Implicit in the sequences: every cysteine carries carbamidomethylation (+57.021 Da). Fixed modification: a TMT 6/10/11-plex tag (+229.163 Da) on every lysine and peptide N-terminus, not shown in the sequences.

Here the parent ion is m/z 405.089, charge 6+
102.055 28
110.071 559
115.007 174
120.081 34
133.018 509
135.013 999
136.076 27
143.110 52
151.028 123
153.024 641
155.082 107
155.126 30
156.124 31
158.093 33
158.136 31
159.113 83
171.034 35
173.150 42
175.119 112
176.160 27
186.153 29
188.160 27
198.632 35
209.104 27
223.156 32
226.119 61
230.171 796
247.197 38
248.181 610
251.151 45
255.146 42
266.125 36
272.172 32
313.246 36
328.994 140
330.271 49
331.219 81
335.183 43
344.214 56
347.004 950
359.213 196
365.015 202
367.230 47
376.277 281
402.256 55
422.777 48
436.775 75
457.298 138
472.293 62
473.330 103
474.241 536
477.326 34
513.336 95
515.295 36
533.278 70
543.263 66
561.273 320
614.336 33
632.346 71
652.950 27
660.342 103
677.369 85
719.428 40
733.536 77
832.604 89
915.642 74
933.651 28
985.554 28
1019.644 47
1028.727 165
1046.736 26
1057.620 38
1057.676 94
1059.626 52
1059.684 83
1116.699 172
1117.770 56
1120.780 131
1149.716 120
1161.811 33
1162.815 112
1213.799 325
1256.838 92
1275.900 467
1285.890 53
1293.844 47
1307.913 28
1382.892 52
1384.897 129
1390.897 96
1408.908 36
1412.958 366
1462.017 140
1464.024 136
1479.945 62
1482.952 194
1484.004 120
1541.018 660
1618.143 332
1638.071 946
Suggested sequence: EDSVKPGAHLTVKK [99%]
Monoisotopic mass: 2424.4876 Da; Intensity explained: 25%; Bonds covered: 10 of 13; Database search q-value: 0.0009; Source protein: Heterogeneous nuclear ribonucleoprotein A3 (HNRNPA3, P51991); Position in protein: 114-127; Species: Homo sapiens; Order taken from the database: P6-H9
Annotation:
immonium E	102.06
immonium H	110.07
whole tag	230.17
a1	331.22
b1	359.21
y1	376.28
p-NH3^6	402.26
b2	474.24
a3	533.28
b3-H2O	543.26
b3	561.27
a4	632.35
b4	660.34
y2	733.54
y3	832.60
y4-H2O	915.64
y4	933.65
y5-H2O	1028.73
y5	1046.74
y8-H2O	1293.84
y9-H2O	1390.90
y9	1408.91

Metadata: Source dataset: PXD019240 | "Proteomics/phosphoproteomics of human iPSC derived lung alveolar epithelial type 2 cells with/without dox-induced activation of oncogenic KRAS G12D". The biological source of the sample is Homo sapiens. Sample conditions: strain: iPSC line with NKX2-1 GFP and SFTPC tdTomato reporters; material: iPSC-derived alveolar epithelial type 2 cells; genotype: doxycycline-inducible KRAS G12D in AAVS1; extract: whole proteome; tmt mix: doxycycline vs vehicle. Protein digestion was performed with trypsin. Which instrument? Q Exactive HF-X. Peaks come from MaxQuant's processed lists, in which most multiply charged fragments are given as 1+.